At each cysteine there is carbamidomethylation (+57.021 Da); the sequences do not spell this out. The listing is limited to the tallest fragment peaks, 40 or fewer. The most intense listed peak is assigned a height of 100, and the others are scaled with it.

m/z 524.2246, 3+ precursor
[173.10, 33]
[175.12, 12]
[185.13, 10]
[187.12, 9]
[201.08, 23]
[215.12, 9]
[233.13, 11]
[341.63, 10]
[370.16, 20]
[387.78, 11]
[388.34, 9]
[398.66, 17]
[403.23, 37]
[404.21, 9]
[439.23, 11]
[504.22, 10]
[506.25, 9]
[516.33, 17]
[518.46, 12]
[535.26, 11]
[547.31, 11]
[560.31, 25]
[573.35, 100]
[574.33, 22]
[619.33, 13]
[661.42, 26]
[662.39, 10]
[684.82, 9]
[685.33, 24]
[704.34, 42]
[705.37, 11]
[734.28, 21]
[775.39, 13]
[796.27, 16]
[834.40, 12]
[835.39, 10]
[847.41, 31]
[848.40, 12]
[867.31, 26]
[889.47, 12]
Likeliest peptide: M(+15.99)GQMAM(+15.99)GGAMGINNR - 75% / MGQM(+15.99)AM(+15.99)GGAMGINNR - 15% / M(+15.99)GQM(+15.99)AMGGAMGINNR - 5%
These differ only in where the modification sits.
Protein match: Non-POU domain-containing octamer-binding protein (NONO, Q15233)
Measured neutral mass: 1569.652 Da
Explained peaks (first sequence):
m/z 175.12: y1
m/z 187.12: b2-18
m/z 370.16: b7^2
m/z 388.34: y7^2
m/z 398.66: b8^2
m/z 403.23: y3
m/z 404.21: y3 iso1
m/z 516.33: y4
m/z 535.26: b5
m/z 573.35: y5
m/z 574.33: y5 iso1
m/z 704.34: y6
m/z 705.37: y6 iso1
m/z 775.39: y7
m/z 796.27: b8
m/z 867.31: b9
m/z 889.47: y9

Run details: Material from Homo sapiens was analysed. Protease: trypsin. MS/MS on Orbitrap Fusion Lumos, fragmentation by HCD. The fragment scans are low resolution (about ±0.5 m/z).